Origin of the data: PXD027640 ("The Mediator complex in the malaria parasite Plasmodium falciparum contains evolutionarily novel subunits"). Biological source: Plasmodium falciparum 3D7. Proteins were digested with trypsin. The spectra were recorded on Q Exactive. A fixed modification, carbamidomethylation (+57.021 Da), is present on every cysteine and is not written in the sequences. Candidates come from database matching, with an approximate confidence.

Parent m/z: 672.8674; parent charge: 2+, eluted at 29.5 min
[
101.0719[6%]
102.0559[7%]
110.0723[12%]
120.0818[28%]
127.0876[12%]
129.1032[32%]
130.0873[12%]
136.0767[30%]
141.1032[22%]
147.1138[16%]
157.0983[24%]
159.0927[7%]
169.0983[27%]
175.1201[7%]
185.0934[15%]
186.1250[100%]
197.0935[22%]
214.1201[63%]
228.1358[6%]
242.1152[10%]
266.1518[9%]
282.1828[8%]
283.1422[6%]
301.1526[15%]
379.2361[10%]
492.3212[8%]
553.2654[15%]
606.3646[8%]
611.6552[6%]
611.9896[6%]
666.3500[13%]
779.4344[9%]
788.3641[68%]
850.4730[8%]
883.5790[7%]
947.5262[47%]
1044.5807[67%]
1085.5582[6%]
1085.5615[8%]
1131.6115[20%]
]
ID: NVSPPALLNYEK (prob. 90%)
Mods: none | Elemental formula: C61H97N15O19 | Monoisotopic mass: 1343.7085 Da | Error: +8.7 ppm | Bond coverage: 8 of 11 | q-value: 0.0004 | Source protein: Autophagy-related protein 18 (PF3D7_1012900, Q8IJR6) | Protein's organism: Plasmodium falciparum | Residues the ladder does not order: N1-V2, N9-E11
Peak identities: imm. E = 102.0559, y1-H2O = 129.1032, y1-NH3 = 130.0873, imm. Y = 136.0767, int PA-CO = 141.1032, y1 = 147.1138, int SP-CO = 157.0983, int PA = 169.0983, int SP = 185.0934, a2 = 186.1250, b2-NH3 = 197.0935, b2 = 214.1201, int LN = 228.1358, int PPA = 266.1518, int PAL = 282.1828, b3-H2O = 283.1422, b3 = 301.1526, int PPAL = 379.2361, int PPALL = 492.3212, y4 = 553.2654, int PPALLN = 606.3646, y5 = 666.3500, y6 = 779.4344, y7 = 850.4730, y8 = 947.5262, y9 = 1044.5807, y10 = 1131.6115